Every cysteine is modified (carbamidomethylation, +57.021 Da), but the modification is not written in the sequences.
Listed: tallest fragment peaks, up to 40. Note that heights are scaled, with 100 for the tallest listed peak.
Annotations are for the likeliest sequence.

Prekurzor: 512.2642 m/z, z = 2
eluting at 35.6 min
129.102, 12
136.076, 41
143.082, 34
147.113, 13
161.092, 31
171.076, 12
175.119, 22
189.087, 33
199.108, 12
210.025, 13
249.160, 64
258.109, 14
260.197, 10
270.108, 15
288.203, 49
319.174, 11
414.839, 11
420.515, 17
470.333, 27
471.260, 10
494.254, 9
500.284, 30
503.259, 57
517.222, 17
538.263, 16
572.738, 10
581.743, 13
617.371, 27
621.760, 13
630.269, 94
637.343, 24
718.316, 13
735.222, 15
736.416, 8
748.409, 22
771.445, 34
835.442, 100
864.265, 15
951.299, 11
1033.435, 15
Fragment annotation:
y1: 147.113
y2: 260.197
y4: 470.333
y5: 617.371
y6: 748.409
y7: 835.442
b2: 189.087
y1-H2O: 129.102
y7-CH4SO: 771.445
b2-H2O: 171.076
b3-H2O: 258.109
a2: 161.092
precursor-H2O(2+): 503.259
Ranked matches:
#1 STSMM[+15.9949]PIIK 0.98
Calculated mass: 1022.5140 Da; Matched intensity: 39%; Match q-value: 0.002; Protein match: Tubulin-like protein CetZ (cetZ, A0A916NUN7); Protein positions: 359-367; Order not fixed by the main ion series: S1-T2, P6-I7

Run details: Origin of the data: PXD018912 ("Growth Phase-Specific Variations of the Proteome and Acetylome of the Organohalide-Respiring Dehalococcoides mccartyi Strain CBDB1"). The sample was obtained from Dehalococcoides mccartyi CBDB1. Sample details: strain: CBDB1; material: cells; medium: carbonate-buffered synthetic medium with acetate, hydrogen and 1,2,3-trichlorobenzene. Digestion protease: trypsin.